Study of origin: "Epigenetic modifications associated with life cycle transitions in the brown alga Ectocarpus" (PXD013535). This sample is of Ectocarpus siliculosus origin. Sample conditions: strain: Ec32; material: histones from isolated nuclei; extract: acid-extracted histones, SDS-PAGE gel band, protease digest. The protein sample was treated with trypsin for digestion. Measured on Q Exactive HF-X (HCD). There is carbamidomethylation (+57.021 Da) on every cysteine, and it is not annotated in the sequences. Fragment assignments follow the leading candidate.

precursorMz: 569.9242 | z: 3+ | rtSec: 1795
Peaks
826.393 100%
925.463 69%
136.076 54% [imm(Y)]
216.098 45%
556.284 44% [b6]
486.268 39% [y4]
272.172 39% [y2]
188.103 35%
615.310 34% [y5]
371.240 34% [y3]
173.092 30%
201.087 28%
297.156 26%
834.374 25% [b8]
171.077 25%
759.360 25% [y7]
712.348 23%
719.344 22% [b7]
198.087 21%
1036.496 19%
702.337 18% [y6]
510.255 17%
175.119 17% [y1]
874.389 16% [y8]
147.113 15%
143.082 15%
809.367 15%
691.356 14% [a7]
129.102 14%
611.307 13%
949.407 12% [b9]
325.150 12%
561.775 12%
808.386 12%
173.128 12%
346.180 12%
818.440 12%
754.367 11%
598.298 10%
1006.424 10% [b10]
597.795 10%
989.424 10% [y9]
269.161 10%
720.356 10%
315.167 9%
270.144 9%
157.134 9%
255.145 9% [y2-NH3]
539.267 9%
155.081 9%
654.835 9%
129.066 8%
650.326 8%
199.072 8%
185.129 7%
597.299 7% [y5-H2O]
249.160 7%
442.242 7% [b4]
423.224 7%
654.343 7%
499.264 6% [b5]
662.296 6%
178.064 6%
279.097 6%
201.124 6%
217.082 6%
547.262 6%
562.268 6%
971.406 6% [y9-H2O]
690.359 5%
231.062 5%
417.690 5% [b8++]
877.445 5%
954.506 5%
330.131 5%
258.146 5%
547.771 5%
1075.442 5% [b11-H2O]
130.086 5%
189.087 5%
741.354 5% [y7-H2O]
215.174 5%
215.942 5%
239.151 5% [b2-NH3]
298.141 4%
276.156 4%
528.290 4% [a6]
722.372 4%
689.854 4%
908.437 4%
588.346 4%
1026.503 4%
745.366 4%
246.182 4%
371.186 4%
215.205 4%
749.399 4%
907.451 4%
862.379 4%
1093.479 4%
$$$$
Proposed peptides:
- VRGEGGYDDGSEDVPR: 99%
Explained intensity: 35% | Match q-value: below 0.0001 | Protein's organism: Ectocarpus siliculosus | Neutral mass: 1706.751 Da | Order not fixed by the main ion series: V1-E4